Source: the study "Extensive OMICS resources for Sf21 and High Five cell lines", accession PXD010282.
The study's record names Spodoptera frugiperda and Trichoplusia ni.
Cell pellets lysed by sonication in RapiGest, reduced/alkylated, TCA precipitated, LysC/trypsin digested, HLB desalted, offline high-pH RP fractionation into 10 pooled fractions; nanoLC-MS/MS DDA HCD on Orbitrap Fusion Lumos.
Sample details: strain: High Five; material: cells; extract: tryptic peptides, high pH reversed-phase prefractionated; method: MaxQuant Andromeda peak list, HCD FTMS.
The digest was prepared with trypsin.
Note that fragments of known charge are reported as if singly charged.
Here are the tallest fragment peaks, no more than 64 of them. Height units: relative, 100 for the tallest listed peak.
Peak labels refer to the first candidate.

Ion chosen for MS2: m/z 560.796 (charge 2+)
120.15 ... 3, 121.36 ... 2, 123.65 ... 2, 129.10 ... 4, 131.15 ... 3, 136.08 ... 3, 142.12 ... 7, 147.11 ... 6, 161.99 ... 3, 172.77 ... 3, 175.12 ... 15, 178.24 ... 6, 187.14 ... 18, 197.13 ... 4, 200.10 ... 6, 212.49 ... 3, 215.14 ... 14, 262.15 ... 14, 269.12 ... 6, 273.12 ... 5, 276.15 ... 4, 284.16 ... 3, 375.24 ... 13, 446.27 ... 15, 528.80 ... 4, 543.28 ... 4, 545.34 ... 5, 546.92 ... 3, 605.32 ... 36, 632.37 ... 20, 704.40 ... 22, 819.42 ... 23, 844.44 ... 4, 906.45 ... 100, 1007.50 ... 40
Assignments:
175.12,y1 +R
262.15,y2 +S
375.24,y3 +L
605.32,y5 +TE
704.40,y6 +V
819.42,y7 +D
906.45,y8 +S
1007.50,y9 +T
215.14,b2 +LT
197.13,b2-H2O
284.16,b3-H2O
187.14,a2
Putative peptide: LTSDVTELSR [0.99]
Mods: none | Chemical formula: C46H81N13O19 | Calculated mass: 1119.5772 Da | Matched intensity: 72% | Cleavages seen: 8 of 9 | Precursor neutral mass: 1119.577 Da | Order not shown by the fragments: T6-E7